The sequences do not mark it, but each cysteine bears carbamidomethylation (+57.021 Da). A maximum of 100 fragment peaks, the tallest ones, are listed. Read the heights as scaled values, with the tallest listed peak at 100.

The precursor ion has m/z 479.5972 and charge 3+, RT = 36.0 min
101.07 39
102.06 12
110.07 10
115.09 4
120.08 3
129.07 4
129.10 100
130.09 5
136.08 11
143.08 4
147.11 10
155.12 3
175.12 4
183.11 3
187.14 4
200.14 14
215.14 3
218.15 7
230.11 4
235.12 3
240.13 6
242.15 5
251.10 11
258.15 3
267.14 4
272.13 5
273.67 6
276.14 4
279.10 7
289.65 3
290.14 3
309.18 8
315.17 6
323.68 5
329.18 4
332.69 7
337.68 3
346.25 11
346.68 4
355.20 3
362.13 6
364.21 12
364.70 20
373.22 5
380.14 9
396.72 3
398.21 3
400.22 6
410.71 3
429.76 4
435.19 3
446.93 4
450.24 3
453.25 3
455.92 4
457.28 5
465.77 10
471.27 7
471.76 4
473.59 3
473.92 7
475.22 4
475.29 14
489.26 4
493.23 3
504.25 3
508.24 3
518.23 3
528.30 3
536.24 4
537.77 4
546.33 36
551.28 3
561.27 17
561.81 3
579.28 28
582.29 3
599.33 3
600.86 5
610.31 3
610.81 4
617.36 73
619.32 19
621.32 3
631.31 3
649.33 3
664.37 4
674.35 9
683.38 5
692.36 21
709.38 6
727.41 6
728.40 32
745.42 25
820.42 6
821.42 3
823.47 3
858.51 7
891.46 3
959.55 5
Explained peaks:
- y1 +K, 147.11
- y2 +A, 218.15
- y3 +K, 346.25
- y5 +AE, 546.33
- y5 2+, 273.67
- y6 +A, 617.36
- y6 2+, 309.18
- y7 +Q, 745.42
- y7 2+, 373.22
- y8 +L, 858.51
- y8 2+, 429.76
- y9 +T, 959.55
- y10 2+ +Y, 561.81
- y11 2+ +D, 619.32
- y12 2+ +K, 683.38
- y12 3+, 455.92
- b2 +AK, 200.14
- b3 +D, 315.17
- b5 +YT, 579.28
- b5 2+, 290.14
- b6 +L, 692.36
- b6 2+, 346.68
- b7 +Q, 820.42
- b7 2+, 410.71
- b8 +A, 891.46
- b11 2+ +AEK, 610.31
- y1-H2O, 129.10
- y1-NH3, 130.09
- y7-H2O, 727.41
- y7-NH3, 728.40
- y7-H2O 2+, 364.21
- y7-NH3 2+, 364.70
- y9-NH3 2+, 471.76
- y11-NH3 2+, 610.81
- b2-NH3, 183.11
- b5-H2O, 561.27
- b6-H2O, 674.35
- b6-H2O 2+, 337.68
- a5, 551.28
- a6, 664.37
- precursor-H2O 3+, 473.59
- precursor-NH3 3+, 473.92
- internal-AA-CO, 115.09
- internal-AA, 143.08
- internal-TL-CO, 187.14
- internal-TL, 215.14
- internal-EK-H2O, 240.13
- internal-LQ, 242.15
- internal-DY-CO, 251.10
- internal-EK, 258.15
- internal-AAE, 272.13
- internal-DY, 279.10
- internal-AEK, 329.18
- internal-DYT-H2O, 362.13
- internal-DYT, 380.14
- internal-AAEK, 400.22
- internal-DYTL, 493.23
- internal-KDYT, 508.24
- immonium Q, 101.07
- immonium E, 102.06
- immonium Y, 136.08
Plausible peptides:
1) AKDYTLQAAEKAK | firm, 99%
Modifications: none | Elemental formula: C63H105N17O21 | Matched intensity: 81% | Bonds covered: 11 of 12 | Precursor neutral mass: 1435.770 Da | Order taken from the database: A9-E10

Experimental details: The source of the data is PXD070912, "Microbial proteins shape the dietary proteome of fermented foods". Sample conditions: material: tempeh; extract: SDS lysate, S-Trap tryptic peptides. Protease used: trypsin. Recorded with HCD fragmentation (instrument: Orbitrap Exploris 480).